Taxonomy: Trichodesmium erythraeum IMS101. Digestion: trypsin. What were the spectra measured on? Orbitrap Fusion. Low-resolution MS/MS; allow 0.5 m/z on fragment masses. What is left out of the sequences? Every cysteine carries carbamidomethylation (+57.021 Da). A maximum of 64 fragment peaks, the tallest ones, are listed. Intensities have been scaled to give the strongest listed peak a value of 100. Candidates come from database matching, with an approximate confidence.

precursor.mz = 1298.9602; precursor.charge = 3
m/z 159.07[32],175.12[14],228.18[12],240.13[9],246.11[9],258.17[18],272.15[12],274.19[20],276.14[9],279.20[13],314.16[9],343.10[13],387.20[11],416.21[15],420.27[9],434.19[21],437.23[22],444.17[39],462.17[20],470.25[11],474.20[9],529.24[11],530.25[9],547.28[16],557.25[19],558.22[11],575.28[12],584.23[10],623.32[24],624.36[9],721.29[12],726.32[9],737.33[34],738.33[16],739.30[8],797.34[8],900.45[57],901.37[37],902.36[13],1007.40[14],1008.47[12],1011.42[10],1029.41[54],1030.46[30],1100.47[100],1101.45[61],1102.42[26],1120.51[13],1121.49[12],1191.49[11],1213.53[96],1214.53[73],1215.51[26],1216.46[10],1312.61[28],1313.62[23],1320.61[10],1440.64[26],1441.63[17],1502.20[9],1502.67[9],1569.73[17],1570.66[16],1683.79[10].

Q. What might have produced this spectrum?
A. TSSWISCAPISATNHSQAIAELEQVLAEYNGEYVR
Match confidence: high

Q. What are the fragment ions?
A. y9 1100.47 | y10 1213.53 | y10+i 1214.53 | y9+i 1101.45 | y7 900.45 | y8 1029.41 | b4-H2O 444.17 | y7+i 901.37 | y6 737.33 | Imm-W 159.07 | y8+i 1030.46 | y11 1312.61 | y12 1440.64 | y5 623.32 | y11+i 1313.62 | y3 437.23 | a4 434.19 | b4 462.17 | y2 274.19 | b5-H2O 557.25 | b3-H2O 258.17 | y13 1569.73 | y12+i 1441.63 | y6+i 738.33 | a5 547.28 | y13+i 1570.66 | y1 175.12 | b19^2 1007.40 | b5 575.28 | y8-H2O 1011.42 | b16-NH3 1683.79 | y3-NH3 420.27 | y5+i 624.36 | y27^2 1502.20 | b3 276.14

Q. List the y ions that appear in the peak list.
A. y1, y2, y3, y5, y6, y7, y8, y9, y10, y11, y12, y13 and y27.

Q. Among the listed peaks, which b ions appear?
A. b3, b4, b5 and b19.

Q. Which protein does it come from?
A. Carboxysome assembly protein CcmM (Tery_3849, Q10XY3), residues 490 to 524.

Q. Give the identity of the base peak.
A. The signal at m/z 1100.47 corresponds to y9, namely the last 9 residues (AEYNGEYVR), charge 1+.